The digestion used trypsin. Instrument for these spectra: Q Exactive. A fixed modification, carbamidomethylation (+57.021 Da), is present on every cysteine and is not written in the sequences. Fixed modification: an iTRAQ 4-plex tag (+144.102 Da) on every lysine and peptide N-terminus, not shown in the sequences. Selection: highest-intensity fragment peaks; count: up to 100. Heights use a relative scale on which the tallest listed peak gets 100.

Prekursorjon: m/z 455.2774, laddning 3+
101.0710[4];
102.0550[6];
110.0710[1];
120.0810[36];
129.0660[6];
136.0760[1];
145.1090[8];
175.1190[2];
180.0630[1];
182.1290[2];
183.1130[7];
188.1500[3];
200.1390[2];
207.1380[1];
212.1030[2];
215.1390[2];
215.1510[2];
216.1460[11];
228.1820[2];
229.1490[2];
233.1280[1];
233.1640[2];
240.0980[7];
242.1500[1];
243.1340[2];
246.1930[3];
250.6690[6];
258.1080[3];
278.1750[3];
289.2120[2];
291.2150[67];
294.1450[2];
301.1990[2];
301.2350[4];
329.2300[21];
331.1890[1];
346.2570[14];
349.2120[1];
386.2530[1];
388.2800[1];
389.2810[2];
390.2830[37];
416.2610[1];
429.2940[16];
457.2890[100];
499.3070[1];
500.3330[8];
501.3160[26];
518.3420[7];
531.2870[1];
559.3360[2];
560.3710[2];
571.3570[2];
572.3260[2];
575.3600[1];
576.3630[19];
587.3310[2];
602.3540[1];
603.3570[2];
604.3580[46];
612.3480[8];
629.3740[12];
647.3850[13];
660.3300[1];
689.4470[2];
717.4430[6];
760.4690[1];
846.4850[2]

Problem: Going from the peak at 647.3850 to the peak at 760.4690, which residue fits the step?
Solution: It works out to 113.0840, which fits leucine or isoleucine (L/I) (residue mass 113.0841).

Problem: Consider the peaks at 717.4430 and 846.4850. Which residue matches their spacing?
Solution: The distance between the peaks is 129.0420, which fits the residue mass of glutamate (E), 129.0426.

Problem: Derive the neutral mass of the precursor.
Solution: It is 1362.810 Da, since (m/z − 1.00728) × 3 gives that value.

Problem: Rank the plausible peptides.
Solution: ALQFLEQVK (high, 99%)

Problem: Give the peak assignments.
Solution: 457.2890 is b3, 291.2150 is y1, 604.3580 is b4, 390.2830 is y2, 120.0810 is immonium F, 501.3160 is y3-NH3, 329.2300 is b2, 576.3630 is a4, 429.2940 is a3, 647.3850 is y4, 629.3740 is y4-H2O, 216.1460 is b1, 145.1090 is intact tag, 500.3330 is y3-H2O, 518.3420 is y3, 240.0980 is EQ-H2O internal, 102.0550 is immonium E, 717.4430 is b5, 301.2350 is a2, 101.0710 is immonium Q, 188.1500 is a1, 258.1080 is EQ internal, 243.1340 is LE internal, 846.4850 is b6, 215.1390 is LE-CO internal, 587.3310 is b4-NH3, 689.4470 is a5, 242.1500 is LQ internal, 760.4690 is y5

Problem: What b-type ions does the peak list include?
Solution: b1, b2, b3, b4, b5 and b6.

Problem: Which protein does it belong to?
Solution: T-complex protein 1 subunit zeta (Cct6a, P80317), residues 130 to 138.